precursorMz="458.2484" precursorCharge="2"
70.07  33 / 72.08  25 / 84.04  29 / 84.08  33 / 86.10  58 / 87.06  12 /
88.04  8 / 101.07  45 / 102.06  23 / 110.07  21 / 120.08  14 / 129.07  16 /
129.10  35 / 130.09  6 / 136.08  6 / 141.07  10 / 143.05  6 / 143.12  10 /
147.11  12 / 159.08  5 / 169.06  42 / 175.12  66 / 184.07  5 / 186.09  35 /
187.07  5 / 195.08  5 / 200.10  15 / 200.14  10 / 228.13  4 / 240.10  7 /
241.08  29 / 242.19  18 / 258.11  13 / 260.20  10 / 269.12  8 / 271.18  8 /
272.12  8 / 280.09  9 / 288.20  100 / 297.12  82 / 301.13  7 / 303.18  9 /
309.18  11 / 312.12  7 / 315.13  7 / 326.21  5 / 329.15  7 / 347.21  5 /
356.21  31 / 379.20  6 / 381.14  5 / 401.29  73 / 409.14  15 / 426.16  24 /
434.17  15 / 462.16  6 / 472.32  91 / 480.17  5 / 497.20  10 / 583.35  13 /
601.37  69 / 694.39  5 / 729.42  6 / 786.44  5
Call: EGQEAILR [almost certain, 99%]
Chemical formula: C38H66N12O14
Calculated monoisotopic mass: 914.4821 Da
Precursor error: +0.1 ppm
Share of listed intensity explained: 65%
From protein: m7GpppX diphosphatase (DCPS, Q8MJJ7)
Protein positions: 247-254
Neutral mass: 914.482 Da
Peak identities: {"84.04": "Imm-E-H2O", "86.10": "Imm-L/I", "101.07": "Imm-Q", "102.06": "a1", "159.08": "a2", "169.06": "b2-H2O", "175.12": "y1", "186.09": "internal GQ", "187.07": "b2", "240.10": "internal QE-H2O", "258.11": "internal QE", "271.18": "y2-NH3", "288.20": "y2", "297.12": "b3-H2O", "315.13": "b3", "329.15": "internal QEA", "356.21": "y6-H2O++", "401.29": "y3", "426.16": "b4-H2O", "472.32": "y4", "497.20": "b5-H2O", "583.35": "y5-H2O", "601.37": "y5", "729.42": "y6", "786.44": "y7"}

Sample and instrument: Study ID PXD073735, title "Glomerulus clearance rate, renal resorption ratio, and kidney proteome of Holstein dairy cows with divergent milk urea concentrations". organism=Bos taurus. Experimental condition: strain: German Holstein; material: kidney cortex and medulla; medium: total mixed ration, 15% crude protein. Digestion of the proteins employed trypsin. The mass spectrometer used for acquisition was Q Exactive HF.